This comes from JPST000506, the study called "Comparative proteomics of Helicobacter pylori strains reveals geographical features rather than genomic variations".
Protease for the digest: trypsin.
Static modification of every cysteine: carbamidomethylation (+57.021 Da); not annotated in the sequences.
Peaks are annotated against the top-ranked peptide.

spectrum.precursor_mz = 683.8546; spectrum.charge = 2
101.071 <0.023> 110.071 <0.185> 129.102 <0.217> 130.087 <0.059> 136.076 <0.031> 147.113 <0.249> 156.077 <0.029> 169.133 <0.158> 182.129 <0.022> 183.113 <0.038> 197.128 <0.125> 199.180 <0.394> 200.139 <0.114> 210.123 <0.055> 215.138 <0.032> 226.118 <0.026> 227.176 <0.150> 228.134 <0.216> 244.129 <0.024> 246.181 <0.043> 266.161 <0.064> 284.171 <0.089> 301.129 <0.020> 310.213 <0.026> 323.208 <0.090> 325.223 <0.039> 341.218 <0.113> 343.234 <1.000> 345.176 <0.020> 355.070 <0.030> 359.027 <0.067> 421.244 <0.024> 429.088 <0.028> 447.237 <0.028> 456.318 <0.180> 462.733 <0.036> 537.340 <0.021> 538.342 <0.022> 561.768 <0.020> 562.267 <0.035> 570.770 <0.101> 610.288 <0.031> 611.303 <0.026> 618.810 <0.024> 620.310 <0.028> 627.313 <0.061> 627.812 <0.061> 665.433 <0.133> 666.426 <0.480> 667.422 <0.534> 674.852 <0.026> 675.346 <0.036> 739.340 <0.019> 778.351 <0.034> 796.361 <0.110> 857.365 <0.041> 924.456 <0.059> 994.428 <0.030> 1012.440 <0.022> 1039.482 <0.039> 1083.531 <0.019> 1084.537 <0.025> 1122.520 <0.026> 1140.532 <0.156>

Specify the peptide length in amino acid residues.
Number of residues: 11.

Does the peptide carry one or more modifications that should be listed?
No, none to report.

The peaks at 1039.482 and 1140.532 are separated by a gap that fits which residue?
A gap of 101.050 fits threonine (T), residue mass 101.048.

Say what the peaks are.
147.11 y1, 284.17 y2, 447.24 y3, 739.34 y5, 796.36 y6, 924.46 y7, 462.73 y7^2, 1039.48 y8, 1140.53 y9, 570.77 y9^2, 627.31 y10^2, 227.18 b2, 1083.53 b9, 129.10 y1-H2O, 130.09 y1-NH3, 266.16 y2-H2O, 778.35 y6-H2O, 1122.52 y9-H2O, 561.77 y9-H2O^2, 310.21 b3-H2O, 199.18 a2, 674.85 precursor-H2O^2, 675.35 precursor-NH3^2, 345.18 TDK internal, 110.07 imm. H, 136.08 imm. Y, 627.81 y10^2 13C, 1084.54 b9 13C

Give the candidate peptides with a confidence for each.
IITDKGEYYHK
ID confidence: 99%
Lower-ranked matches: -

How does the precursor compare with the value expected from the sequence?
Taking 683.8537 as the calculated m/z, the error equals +1.3 ppm.